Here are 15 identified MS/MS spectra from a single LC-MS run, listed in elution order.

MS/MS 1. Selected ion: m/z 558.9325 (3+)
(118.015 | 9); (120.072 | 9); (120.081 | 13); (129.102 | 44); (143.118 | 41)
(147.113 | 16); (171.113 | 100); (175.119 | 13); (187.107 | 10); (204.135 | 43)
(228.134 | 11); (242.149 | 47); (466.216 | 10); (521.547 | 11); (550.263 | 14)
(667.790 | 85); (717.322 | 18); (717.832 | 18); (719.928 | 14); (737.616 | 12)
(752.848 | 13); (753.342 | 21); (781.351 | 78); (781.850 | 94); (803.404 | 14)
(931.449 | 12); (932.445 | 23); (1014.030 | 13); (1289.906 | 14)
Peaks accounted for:
- 120.081: imm. F
- 129.102: y1-18
- 143.118: a2
- 147.113: y1
- 171.113: b2
- 187.107: y2-17
- 204.135: y2
- 228.134: int(GAV)
- 242.149: b3
- 466.216: y8^2
- 667.790: y12^2
- 717.322: y13^2
- 752.848: y14^2
- 781.351: y15^2
- 781.850: y15^2 13C
- 931.449: y8
Top hit: IGAVSNSDHSNQNFGK
ID confidence: good

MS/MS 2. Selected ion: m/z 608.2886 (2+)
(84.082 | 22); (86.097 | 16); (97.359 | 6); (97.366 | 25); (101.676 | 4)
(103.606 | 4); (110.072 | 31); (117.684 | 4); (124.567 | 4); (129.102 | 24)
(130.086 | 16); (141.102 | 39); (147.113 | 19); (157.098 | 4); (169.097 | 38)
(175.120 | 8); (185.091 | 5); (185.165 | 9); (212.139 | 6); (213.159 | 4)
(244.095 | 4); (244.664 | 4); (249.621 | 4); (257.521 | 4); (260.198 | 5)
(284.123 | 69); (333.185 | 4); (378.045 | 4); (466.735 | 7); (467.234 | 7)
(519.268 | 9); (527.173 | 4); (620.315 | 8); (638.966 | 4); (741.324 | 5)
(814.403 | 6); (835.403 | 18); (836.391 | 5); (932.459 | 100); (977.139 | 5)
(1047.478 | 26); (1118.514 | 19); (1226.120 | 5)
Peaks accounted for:
- 141.102: a2
- 157.098: int(PS-28)
- 169.097: b2
- 175.120: y1
- 185.091: int(PS)
- 284.123: b3
- 333.185: y3
- 466.735: y8^2
- 467.234: y8^2 13C
- 519.268: y4
- 620.315: y5
- 835.403: y7
- 932.459: y8
- 1047.478: y9
- 1118.514: y10
Top hit: PADPSQTWTGR
ID confidence: firm

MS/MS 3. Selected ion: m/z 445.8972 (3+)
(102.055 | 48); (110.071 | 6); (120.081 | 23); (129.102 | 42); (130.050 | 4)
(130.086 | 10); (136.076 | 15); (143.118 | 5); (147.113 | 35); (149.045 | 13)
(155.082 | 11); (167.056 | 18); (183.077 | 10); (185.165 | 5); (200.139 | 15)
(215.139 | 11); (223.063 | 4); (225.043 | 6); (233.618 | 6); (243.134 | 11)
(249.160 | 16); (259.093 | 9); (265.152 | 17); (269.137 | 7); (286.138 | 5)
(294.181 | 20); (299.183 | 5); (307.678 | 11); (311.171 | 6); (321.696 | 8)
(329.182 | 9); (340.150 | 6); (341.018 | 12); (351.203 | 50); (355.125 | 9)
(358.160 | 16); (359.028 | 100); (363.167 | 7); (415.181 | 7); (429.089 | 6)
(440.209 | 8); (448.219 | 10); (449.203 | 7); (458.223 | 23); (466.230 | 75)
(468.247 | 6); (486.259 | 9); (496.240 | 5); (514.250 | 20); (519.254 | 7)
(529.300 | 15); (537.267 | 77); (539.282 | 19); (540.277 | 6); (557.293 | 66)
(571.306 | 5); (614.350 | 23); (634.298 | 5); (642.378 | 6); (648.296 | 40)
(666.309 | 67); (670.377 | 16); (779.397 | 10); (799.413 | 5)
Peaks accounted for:
- 102.055: imm. E
- 120.081: imm. F
- 129.102: y1-18
- 130.086: y1-17
- 147.113: y1
- 200.139: b2
- 215.139: int(LE-28)
- 233.618: y4^2
- 243.134: int(LE)
- 259.093: int(EE)
- 269.137: y5^2
- 294.181: y2
- 311.171: b3-18
- 329.182: b3
- 340.150: int(EEV-18)
- 351.203: y3
- 358.160: int(EEV)
- 448.219: y4-18
- 449.203: y4-17
- 458.223: b4
- 466.230: y4
- 486.259: int(KEEV)
- 529.300: a5
- 537.267: y5
- 539.282: b5-18
- 557.293: b5
- 642.378: a6
- 648.296: y6-18
- 666.309: y6
- 670.377: b6
- 779.397: y7
- 799.413: b7
Top hit: AKEEVLEAN(deam)GFK
ID confidence: firm

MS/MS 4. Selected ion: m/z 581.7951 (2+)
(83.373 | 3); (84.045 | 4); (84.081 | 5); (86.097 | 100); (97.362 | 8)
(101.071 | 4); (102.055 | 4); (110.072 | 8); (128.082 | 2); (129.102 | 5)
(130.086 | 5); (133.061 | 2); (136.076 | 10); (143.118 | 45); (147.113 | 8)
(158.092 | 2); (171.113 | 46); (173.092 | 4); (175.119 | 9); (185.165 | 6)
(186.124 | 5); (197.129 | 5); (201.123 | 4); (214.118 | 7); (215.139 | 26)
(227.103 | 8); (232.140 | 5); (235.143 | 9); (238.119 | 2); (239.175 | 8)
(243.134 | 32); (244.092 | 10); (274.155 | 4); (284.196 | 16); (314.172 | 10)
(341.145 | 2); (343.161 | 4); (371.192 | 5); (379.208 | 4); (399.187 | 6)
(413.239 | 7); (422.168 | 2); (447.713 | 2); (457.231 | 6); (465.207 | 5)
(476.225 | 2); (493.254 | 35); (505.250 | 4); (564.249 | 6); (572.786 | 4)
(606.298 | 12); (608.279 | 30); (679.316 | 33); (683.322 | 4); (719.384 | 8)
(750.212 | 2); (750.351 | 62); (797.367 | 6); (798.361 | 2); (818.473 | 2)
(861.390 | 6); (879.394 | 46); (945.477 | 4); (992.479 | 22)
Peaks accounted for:
- 84.045: imm. E-18
- 86.097: imm. L/I
- 102.055: imm. E
- 143.118: a2
- 158.092: y1-17
- 171.113: b2
- 175.119: y1
- 215.139: int(IE-28)
- 232.140: y2
- 243.134: int(IE)
- 284.196: b3
- 314.172: int(IEA)
- 379.208: y3
- 413.239: b4
- 476.225: y4-17
- 493.254: y4
- 572.786: p-18^2
- 608.279: y5
- 679.316: y6
- 750.351: y7
- 861.390: y8-18
- 879.394: y8
- 992.479: y9
Top hit: AVIEAAN(deam)NFGR
ID confidence: firm

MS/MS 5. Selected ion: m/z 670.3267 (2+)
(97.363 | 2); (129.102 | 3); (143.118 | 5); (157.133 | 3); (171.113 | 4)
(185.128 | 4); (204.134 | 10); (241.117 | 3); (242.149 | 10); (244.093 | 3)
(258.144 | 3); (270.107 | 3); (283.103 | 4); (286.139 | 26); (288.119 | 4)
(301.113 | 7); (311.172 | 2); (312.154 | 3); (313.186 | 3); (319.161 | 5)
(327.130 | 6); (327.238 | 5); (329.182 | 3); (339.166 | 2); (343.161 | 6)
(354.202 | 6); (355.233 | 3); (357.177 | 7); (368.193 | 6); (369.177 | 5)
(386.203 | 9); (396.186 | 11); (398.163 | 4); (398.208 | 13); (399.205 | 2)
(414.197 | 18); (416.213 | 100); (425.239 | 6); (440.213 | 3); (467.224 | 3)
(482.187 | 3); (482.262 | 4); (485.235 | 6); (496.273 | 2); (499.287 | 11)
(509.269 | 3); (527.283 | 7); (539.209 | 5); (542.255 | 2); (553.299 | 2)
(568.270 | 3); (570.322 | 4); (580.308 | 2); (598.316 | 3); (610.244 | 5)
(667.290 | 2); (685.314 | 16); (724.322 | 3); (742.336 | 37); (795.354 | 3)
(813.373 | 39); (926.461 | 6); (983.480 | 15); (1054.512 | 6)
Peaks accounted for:
- 129.102: y1-18
- 143.118: int(GI-28)
- 157.133: int(LA-28)
- 171.113: int(GI)
- 185.128: int(LA)
- 204.134: y2
- 242.149: int(LAG)
- 258.144: a3
- 270.107: int(PGD)
- 286.139: b3
- 313.186: int(AGIA)
- 319.161: y3
- 327.130: int(GPGD)
- 329.182: a4
- 339.166: b4-18
- 343.161: y7^2
- 355.233: int(LAGI)
- 357.177: b4
- 386.203: a5
- 396.186: b5-18
- 414.197: b5
- 416.213: y4
- 482.187: int(PGDPN(deam))
- 499.287: a6
- 509.269: b6-18
- 527.283: b6
- 539.209: int(PGDPN(deam)G)
- 570.322: a7
- 580.308: b7-18
- 598.316: b7
- 685.314: y7
- 724.322: y8-18
- 742.336: y8
- 813.373: y9
- 926.461: y10
- 983.480: y11
- 1054.512: y12
Top hit: GDLAGIAGPGDPN(deam)GK
ID confidence: firm

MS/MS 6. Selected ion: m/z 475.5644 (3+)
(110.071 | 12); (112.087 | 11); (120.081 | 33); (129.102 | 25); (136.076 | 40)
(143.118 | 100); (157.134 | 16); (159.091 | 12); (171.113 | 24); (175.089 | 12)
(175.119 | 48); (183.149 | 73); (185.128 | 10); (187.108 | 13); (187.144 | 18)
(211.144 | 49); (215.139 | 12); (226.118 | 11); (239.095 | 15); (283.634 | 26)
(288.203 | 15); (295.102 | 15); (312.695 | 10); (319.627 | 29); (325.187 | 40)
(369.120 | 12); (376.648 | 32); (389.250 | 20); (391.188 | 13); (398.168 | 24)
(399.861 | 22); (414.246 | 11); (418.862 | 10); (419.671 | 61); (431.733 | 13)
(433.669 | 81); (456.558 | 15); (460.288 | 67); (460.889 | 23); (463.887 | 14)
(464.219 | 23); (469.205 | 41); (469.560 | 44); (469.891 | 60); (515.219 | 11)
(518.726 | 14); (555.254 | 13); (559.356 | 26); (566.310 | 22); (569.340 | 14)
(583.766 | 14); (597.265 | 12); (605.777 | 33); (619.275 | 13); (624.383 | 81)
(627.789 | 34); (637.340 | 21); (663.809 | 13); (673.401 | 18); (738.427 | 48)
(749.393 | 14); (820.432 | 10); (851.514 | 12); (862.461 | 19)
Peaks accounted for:
- 112.087: imm. R-17
- 143.118: a2
- 171.113: b2
- 175.119: y1
- 389.250: y3
- 418.862: y11^3
- 456.558: y12^3
- 460.288: y4
- 469.560: p-18^3
- 469.891: p-17^3
- 518.726: y9-18^2
- 559.356: y5
- 619.275: y11-17^2
- 627.789: y11^2
- 673.401: y6
Top hit: GLTVNDNNVALTR and a calcium ion in place of two protons (+37.947 Da), position not fixed by the fragments
ID confidence: good

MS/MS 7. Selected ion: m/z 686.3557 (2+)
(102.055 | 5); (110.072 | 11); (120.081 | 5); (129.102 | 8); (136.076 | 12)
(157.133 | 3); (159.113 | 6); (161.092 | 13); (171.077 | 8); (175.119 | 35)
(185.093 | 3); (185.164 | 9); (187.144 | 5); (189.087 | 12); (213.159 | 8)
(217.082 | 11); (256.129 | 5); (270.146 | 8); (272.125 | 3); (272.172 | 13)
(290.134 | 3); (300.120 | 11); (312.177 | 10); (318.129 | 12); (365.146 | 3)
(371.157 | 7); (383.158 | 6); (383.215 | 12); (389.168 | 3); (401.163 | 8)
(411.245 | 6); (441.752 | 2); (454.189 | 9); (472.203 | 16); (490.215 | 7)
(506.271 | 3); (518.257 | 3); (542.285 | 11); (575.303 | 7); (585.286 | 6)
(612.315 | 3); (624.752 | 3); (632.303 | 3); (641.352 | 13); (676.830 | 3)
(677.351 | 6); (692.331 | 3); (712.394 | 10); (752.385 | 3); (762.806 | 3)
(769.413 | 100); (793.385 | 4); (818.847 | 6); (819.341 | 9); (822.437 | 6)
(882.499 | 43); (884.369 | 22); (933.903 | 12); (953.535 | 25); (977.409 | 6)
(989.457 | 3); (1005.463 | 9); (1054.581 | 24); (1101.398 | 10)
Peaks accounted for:
- 110.072: imm. H
- 175.119: y1
- 189.087: a2
- 217.082: b2
- 290.134: a3
- 300.120: b3-18
- 312.177: y2
- 318.129: b3
- 389.168: int(N(deam)TTA)
- 401.163: b4-18
- 411.245: y3
- 441.752: y8^2
- 472.203: b5-18
- 490.215: b5
- 542.285: y4
- 585.286: b6-18
- 641.352: y5
- 677.351: p-18^2
- 712.394: y6
- 752.385: y7-17
- 769.413: y7
- 882.499: y8
- 953.535: y9
- 1054.581: y10
Top hit: TN(deam)TTAIGAVMVHR
ID confidence: firm

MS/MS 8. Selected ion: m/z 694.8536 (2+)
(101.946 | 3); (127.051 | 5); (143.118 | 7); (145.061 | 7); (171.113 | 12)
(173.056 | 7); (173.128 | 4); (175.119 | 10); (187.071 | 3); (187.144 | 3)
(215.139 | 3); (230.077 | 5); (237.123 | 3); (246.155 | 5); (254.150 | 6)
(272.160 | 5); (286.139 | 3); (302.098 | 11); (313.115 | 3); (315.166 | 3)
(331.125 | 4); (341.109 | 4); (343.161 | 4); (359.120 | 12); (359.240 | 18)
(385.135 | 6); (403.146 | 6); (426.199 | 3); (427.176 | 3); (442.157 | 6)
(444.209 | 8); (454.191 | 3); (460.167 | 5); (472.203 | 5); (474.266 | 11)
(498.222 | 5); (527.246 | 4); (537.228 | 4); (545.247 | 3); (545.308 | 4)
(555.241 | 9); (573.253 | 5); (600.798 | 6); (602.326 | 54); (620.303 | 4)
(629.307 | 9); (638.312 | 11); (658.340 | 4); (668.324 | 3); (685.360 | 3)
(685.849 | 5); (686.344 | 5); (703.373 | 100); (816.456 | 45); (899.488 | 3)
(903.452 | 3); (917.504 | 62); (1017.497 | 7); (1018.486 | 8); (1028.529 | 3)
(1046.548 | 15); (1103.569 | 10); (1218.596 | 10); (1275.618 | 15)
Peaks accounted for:
- 143.118: a2
- 145.061: int(GN(deam)-28)
- 171.113: b2
- 173.056: int(GN(deam))
- 175.119: y1
- 187.071: int(GE)
- 187.144: int(TL-28)
- 215.139: int(TL)
- 230.077: int(GN(deam)G)
- 246.155: y2
- 254.150: int(LTG-18)
- 272.160: int(LTG)
- 286.139: b3
- 302.098: int(N(deam)GE)
- 315.166: a4
- 343.161: b4
- 359.120: int(GN(deam)GE)
- 359.240: y3
- 403.146: int(N(deam)GET)
- 444.209: a5
- 454.191: b5-18
- 472.203: b5
- 474.266: y4
- 545.308: y5
- 555.241: b6-18
- 573.253: b6
- 600.798: y12-18^2
- 602.326: y6
- 629.307: y13-18^2
- 638.312: y13^2
- 668.324: b7-18
- 685.360: y7-18
- 685.849: p-18^2
- 686.344: p-18^2 13C
- 703.373: y7
- 816.456: y8
- 899.488: y9-18
- 917.504: y9
- 1028.529: y10-18
- 1046.548: y10
- 1103.569: y11
- 1218.596: y12
- 1275.618: y13
Top hit: LGN(deam)GETLTGADLAR
ID confidence: firm

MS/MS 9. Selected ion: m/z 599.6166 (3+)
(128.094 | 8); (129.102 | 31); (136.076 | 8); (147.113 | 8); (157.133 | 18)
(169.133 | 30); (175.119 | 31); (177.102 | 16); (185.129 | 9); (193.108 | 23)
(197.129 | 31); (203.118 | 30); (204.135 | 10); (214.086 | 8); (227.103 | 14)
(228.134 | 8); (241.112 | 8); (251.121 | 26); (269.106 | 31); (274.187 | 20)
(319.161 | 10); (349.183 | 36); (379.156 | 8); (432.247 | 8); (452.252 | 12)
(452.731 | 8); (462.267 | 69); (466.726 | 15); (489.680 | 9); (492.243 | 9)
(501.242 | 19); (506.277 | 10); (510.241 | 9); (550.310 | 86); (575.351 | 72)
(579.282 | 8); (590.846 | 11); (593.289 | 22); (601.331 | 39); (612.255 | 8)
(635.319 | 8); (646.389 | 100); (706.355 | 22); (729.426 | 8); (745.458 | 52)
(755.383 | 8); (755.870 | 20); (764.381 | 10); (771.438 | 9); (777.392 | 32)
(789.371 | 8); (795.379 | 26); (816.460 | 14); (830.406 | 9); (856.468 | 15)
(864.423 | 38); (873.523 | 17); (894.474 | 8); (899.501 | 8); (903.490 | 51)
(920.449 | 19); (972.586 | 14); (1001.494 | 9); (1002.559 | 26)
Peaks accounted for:
- 175.119: y1
- 241.112: a2
- 269.106: b2
- 379.156: b3-18
- 466.726: b8^2
- 492.243: y9-18^2
- 501.242: y9^2
- 506.277: y4
- 510.241: b9^2
- 593.289: p-18^3
- 635.319: y5
- 706.355: y6
- 755.383: y14-18^2
- 755.870: y14-17^2
- 764.381: y14^2
- 777.392: y7
- 795.379: b7
- 864.423: y8
Top hit: HMQGLLDHSAAEVMTR with an M+1 precursor
ID confidence: good

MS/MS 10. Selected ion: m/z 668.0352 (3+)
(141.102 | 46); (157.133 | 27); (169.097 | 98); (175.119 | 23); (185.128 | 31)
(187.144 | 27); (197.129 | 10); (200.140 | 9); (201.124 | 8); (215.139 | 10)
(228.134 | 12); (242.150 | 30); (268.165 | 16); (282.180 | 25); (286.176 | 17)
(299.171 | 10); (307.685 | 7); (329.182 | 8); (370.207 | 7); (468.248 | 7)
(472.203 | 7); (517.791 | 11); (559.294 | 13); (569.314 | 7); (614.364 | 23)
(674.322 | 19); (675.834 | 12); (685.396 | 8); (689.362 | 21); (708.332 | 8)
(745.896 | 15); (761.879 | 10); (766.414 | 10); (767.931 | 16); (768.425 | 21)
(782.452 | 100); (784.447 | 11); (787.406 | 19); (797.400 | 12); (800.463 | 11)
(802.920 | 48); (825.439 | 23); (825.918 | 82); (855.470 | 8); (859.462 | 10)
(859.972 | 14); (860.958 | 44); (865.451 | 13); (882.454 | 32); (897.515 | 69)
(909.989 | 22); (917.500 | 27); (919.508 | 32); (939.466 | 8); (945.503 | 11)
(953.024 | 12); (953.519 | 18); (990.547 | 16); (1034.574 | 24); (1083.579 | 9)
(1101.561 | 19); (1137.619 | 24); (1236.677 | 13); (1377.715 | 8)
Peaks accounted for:
- 141.102: a2
- 157.133: int(AI-28)
- 169.097: b2
- 175.119: y1
- 185.128: int(AI)
- 187.144: int(IT-28)
- 197.129: int(IT-18)
- 215.139: int(IT)
- 242.150: int(QL)
- 268.165: int(ITA-18)
- 282.180: b3
- 286.176: int(ITA)
- 299.171: y6-17^2
- 307.685: y6^2
- 468.248: b5
- 569.314: y11^2
- 614.364: y6
- 685.396: y7
- 766.414: b8
- 767.931: y15^2
- 782.452: y8
- 825.439: y16^2
- 860.958: y17^2
- 917.500: y18^2
- 919.508: y9
- 953.024: y19^2
- 953.519: y19^2 13C
- 990.547: y10
- 1083.579: b11
- 1137.619: y11
- 1236.677: y12
Top hit: PAIADGQLVFAHPAPITAGR
ID confidence: firm

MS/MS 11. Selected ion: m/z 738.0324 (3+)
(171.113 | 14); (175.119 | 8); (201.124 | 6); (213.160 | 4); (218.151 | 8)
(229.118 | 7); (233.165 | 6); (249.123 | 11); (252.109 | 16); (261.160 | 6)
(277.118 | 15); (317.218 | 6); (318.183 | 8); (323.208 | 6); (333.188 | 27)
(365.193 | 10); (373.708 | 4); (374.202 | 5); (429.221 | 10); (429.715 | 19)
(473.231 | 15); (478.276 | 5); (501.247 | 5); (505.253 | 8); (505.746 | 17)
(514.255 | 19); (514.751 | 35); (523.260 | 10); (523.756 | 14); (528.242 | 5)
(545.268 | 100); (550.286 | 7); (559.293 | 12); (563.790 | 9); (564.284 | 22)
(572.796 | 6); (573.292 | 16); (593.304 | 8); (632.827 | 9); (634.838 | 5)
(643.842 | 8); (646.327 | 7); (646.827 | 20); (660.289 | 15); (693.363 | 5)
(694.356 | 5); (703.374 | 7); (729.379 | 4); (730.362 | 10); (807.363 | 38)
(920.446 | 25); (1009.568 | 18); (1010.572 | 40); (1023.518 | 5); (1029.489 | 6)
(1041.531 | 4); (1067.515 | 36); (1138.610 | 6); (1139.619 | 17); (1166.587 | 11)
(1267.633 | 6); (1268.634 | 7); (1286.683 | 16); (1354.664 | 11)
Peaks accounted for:
- 175.119: y1
- 201.124: int(TV)
- 229.118: int(IN(deam))
- 233.165: int(FL-28)
- 252.109: b2
- 261.160: int(FL)
- 333.188: y3
- 365.193: b3
- 429.715: b7^2
- 473.231: b8^2
- 478.276: b4
- 514.751: b9-18^2
- 523.756: b9^2
- 528.242: y5-17
- 545.268: y5
- 564.284: b10-18^2
- 573.292: b10^2
- 593.304: b5
- 646.827: b11^2
- 660.289: y6
- 694.356: b12-18^2
- 730.362: b6
- 807.363: y7
- 920.446: y8
- 1067.515: y9
- 1166.587: y10
- 1267.633: y11
- 1268.634: y11 13C
- 1354.664: y12
Top hit: HNLIN(deam)HQSTVFLFDPDTGR
ID confidence: firm

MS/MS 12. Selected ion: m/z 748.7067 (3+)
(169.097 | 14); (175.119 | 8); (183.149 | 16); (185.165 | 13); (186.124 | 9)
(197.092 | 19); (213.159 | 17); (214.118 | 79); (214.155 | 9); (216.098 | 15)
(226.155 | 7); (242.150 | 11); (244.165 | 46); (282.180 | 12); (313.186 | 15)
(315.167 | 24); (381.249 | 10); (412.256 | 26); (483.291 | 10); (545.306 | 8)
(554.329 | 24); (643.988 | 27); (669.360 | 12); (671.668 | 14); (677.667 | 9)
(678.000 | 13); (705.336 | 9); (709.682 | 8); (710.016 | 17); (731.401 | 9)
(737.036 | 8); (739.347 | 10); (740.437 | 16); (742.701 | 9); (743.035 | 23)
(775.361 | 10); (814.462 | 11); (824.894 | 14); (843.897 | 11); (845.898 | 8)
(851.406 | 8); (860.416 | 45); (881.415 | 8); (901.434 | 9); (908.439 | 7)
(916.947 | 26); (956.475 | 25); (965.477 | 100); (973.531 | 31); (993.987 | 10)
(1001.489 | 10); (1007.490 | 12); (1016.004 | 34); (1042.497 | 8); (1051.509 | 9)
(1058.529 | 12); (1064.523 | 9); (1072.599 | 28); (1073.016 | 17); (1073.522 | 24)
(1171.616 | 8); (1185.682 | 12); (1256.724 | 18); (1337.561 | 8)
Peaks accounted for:
- 169.097: int(AP)
- 185.165: int(VL-28)
- 186.124: a2
- 197.092: b2-17
- 213.159: int(VL)
- 214.118: b2
- 216.098: int(NT)
- 226.155: y2-18
- 242.150: y5^2
- 244.165: y2
- 282.180: int(PIA)
- 315.167: b3
- 381.249: int(PIAV)
- 412.256: y4
- 483.291: y5
- 554.329: y6
- 643.988: y19^3
- 669.360: y7
- 677.667: y20^3
- 678.000: y20^3 13C
- 742.701: p-18^3
- 743.035: p-17^3
- 775.361: y15^2
- 824.894: y16^2
- 851.406: y17-18^2
- 860.416: y17^2
- 908.439: y18-17^2
- 916.947: y18^2
- 956.475: y19-18^2
- 965.477: y19^2
- 1007.490: y20-17^2
- 1016.004: y20^2
- 1064.523: y21-17^2
- 1073.016: y21^2
- 1073.522: y21^2 13C
- 1337.561: y13
Top hit: VNTPIAVLVEEGESVDAAPAPK plus a calcium ion in place of two protons (+37.947 Da), site not determined
ID confidence: good

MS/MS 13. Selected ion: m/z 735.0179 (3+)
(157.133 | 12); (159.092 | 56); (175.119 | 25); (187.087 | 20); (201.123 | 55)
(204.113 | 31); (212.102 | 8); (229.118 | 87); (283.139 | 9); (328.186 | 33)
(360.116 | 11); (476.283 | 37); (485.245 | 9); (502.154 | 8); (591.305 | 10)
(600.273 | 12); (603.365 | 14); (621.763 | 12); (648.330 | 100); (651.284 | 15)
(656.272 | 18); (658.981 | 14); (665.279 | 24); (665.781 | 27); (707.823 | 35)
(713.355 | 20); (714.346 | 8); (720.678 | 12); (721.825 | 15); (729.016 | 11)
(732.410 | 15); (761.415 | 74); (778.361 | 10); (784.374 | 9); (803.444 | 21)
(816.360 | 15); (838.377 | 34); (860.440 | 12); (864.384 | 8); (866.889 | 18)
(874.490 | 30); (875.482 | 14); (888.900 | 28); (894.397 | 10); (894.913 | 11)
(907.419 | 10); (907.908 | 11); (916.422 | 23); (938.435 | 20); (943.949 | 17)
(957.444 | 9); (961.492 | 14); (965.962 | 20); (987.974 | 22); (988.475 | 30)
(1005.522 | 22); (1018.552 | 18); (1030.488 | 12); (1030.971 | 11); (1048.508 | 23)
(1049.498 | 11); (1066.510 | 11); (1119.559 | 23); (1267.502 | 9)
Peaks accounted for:
- 175.119: y1
- 201.123: a2
- 229.118: b2
- 328.186: b3
- 476.283: y4
- 591.305: y5
- 648.330: y6
- 658.981: y18^3
- 729.016: p-18^3
- 761.415: y7
- 838.377: y15^2
- 888.900: y16^2
- 938.435: y17^2
- 987.974: y18^2
- 988.475: y18^2 13C
- 1018.552: y10
Top hit: VEVVTPEEYTGSIIGDLTSR with a calcium ion in place of two protons (+37.947 Da); the site is not settled
ID confidence: good

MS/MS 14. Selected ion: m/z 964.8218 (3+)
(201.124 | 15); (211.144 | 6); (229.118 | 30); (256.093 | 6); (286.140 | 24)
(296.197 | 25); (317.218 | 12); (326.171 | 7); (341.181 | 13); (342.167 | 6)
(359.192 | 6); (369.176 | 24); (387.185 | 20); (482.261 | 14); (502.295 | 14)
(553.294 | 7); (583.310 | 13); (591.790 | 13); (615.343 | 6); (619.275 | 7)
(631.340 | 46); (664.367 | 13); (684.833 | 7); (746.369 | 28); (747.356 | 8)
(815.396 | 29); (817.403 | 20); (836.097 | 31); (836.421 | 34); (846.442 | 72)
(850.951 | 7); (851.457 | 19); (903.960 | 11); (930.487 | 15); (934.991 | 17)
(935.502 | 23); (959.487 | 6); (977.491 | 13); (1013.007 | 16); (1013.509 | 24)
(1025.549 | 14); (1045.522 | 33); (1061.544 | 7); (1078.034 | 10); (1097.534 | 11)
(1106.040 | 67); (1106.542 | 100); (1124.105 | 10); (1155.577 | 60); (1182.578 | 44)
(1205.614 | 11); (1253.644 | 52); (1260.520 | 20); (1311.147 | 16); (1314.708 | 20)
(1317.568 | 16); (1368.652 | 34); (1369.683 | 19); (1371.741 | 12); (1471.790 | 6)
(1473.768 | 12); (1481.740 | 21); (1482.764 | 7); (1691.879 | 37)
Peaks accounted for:
- 201.124: a2
- 211.144: int(PI)
- 229.118: b2
- 286.140: b3
- 296.197: int(PVV)
- 317.218: y3
- 326.171: int(DPI)
- 359.192: a4
- 369.176: b4-18
- 387.185: b4
- 482.261: int(PVVGE)
- 502.295: y5
- 583.310: b6
- 591.790: y11^2
- 631.340: y6
- 664.367: b7-18
- 684.833: y12^2
- 746.369: y7
- 817.403: y8
- 846.442: y15^2
- 903.960: y16^2
- 930.487: y9
- 977.491: y17^2
- 1013.007: y18^2
- 1013.509: y18^2 13C
- 1045.522: y10
- 1097.534: y20-17^2
- 1106.040: y20^2
- 1106.542: y20^2 13C
- 1155.577: y21^2
- 1182.578: y11
- 1253.644: y23^2
- 1368.652: y12
- 1481.740: y13
- 1691.879: y15
Top hit: LDGTPVVGEAFDPILWHDIAN(deam)EGQGIK
ID confidence: firm

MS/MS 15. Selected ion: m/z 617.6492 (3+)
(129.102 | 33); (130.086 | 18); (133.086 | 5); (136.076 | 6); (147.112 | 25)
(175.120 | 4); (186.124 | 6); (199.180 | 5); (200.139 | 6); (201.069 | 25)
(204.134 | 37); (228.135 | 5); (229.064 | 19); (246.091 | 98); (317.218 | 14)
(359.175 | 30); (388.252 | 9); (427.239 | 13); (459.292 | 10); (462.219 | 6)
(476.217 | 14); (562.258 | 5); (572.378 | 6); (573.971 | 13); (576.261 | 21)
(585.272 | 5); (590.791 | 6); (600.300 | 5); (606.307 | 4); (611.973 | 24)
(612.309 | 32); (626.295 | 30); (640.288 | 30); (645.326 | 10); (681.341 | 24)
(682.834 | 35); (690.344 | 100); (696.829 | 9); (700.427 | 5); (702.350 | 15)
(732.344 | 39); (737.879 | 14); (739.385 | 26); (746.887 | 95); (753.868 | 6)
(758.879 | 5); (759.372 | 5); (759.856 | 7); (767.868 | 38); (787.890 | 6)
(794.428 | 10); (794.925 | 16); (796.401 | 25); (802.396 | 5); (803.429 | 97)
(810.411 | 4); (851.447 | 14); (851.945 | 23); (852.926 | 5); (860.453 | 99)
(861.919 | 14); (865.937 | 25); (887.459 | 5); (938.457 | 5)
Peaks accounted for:
- 129.102: y1-18
- 130.086: y1-17
- 147.112: y1
- 186.124: y2-18
- 200.139: int(NL-28)
- 204.134: y2
- 228.135: int(NL)
- 229.064: b2-17
- 246.091: b2
- 317.218: y3
- 359.175: b3
- 388.252: y4
- 459.292: y5
- 572.378: y6
- 573.971: y16^3
- 590.791: y11^2
- 611.973: p-17^3
- 612.309: p-17^3 13C
- 681.341: y13-18^2
- 690.344: y13^2
- 700.427: y7
- 737.879: y14-18^2
- 746.887: y14^2
- 794.428: y15-18^2
- 794.925: y15-17^2
- 803.429: y15^2
- 851.447: y16-18^2
- 851.945: y16-17^2
- 860.453: y16^2
- 938.457: y9
Top hit: MNLIAQLEAEQIAALGK, carrying a calcium ion in place of two protons (+37.947 Da) at an undetermined site
ID confidence: good

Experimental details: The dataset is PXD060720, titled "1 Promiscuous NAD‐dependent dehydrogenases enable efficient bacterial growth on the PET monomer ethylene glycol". Organism: Paracoccus denitrificans SD1. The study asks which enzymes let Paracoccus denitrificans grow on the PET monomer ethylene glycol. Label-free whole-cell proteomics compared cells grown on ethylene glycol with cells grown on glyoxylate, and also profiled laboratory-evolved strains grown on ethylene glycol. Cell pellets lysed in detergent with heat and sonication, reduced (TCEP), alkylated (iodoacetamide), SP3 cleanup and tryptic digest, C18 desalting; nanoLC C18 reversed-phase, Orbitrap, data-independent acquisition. Experimental condition: material: cells. The peptides come from proteins digested with trypsin. Run on Orbitrap Exploris 480, fragmented with HCD.